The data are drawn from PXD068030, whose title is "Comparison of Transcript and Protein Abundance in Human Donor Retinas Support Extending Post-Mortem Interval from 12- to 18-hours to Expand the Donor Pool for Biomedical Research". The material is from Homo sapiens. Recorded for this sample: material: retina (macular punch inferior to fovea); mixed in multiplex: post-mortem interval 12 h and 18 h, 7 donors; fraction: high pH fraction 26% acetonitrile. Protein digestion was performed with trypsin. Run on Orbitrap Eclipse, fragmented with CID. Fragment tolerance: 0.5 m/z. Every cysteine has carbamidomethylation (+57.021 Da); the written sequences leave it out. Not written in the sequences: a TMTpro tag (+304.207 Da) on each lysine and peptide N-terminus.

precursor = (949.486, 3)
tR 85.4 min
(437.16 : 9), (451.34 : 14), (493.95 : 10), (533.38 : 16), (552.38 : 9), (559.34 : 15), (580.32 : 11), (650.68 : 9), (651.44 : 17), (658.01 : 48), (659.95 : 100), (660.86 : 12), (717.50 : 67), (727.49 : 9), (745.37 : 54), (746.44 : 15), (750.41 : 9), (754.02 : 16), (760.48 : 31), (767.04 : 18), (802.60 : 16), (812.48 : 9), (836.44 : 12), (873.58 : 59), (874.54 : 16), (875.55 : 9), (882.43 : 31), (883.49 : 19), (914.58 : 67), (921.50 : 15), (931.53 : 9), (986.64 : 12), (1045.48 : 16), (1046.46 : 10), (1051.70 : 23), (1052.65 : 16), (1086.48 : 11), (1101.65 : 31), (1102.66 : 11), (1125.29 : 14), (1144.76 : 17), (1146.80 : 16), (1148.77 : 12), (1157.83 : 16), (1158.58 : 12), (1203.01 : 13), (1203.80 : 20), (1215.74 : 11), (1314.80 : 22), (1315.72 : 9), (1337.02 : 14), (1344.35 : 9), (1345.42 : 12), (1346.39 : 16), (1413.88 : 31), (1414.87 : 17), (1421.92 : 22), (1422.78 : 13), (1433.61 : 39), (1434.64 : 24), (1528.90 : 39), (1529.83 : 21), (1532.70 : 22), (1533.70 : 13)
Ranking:
1) LDINLLDNVVN[+0.9840]CLYHGEGAQQR [very strong]
PTMs: deamidation on N11
Cleavages seen: 14 of 21
Protein match: Exportin-1 (XPO1, O14980)
Location: 23-44
Residues the ladder does not order: L1-D2, I3-N4, G16-E17, G18-Q21
Peak labels:
| m/z | ion |
|---|---|
| 533.38 | b2 |
| 559.34 | y5 |
| 659.95 | y11^2 |
| 717.50 | y12^2 |
| 745.37 | y7 |
| 746.44 | y7+i |
| 760.48 | b4 |
| 767.04 | y13^2 |
| 873.58 | b5 or y15^2 |
| 882.43 | y8 |
| 883.49 | y8+i |
| 986.64 | b6 |
| 1045.48 | y9 |
| 1046.46 | y9+i |
| 1051.70 | b15^2 |
| 1101.65 | b7 |
| 1102.66 | b7+i |
| 1144.76 | b17^2 |
| 1148.77 | y20-H2O^2 |
| 1157.83 | y20^2 |
| 1158.58 | y10 |
| 1215.74 | b8 |
| 1314.80 | b9 |
| 1315.72 | b9+i |
| 1337.02 | b21^2 |
| 1413.88 | b10 |
| 1414.87 | b10+i |
| 1433.61 | y12 |
| 1434.64 | y12+i |
| 1528.90 | b11 |
| 1529.83 | b11+i |
| 1532.70 | y13 |
| 1533.70 | y13+i |